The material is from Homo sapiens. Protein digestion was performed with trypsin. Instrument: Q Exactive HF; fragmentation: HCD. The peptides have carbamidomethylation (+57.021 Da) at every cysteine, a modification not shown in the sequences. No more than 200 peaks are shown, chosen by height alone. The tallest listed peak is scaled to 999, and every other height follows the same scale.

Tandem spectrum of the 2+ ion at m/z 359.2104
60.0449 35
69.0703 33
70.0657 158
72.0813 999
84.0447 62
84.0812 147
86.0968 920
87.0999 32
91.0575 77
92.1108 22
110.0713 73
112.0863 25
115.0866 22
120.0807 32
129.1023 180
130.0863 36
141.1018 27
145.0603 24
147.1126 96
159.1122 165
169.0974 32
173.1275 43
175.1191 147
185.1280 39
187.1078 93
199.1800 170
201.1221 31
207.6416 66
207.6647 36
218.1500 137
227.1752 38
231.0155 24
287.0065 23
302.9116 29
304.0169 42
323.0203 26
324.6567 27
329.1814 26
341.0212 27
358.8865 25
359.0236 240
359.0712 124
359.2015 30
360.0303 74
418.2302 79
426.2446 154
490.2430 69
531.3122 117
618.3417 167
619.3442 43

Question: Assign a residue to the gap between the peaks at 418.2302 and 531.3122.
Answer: The spacing comes out at 113.0820. That corresponds to leucine or isoleucine (L/I), residue mass 113.0841.

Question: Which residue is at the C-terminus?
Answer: K = lysine.

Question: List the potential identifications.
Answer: {"VSLAEAK": 0.95}

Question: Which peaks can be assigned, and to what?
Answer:
imm(S) 60.0449
imm(V) 72.0813
imm(E-H2O) 84.0447
imm(K-NH3) 84.0812
imm(L/I) 86.0968
imm(L/I) iso1 87.0999
y1-H2O 129.1023
y1-NH3 130.0863
y1 147.1126
a2 159.1122
b2-H2O 169.0974
internal LA 185.1280
b2 187.1078
y2-NH3 201.1221
y2 218.1500
y3-H2O 329.1814
y4 418.2302
y5 531.3122
y6 618.3417
y6 iso1 619.3442

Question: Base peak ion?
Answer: m/z 72.0813 represents imm(V), namely the immonium ion of valine.

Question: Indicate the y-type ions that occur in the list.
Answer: y1, y2, y4, y5 and y6.

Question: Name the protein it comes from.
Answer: Divergent protein kinase domain 1B (DIPK1B, Q5VUD6), residues 189 to 195.

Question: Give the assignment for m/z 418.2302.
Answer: Peak m/z 418.2302 -> y4: the last 4 residues (AEAK), charge 1+.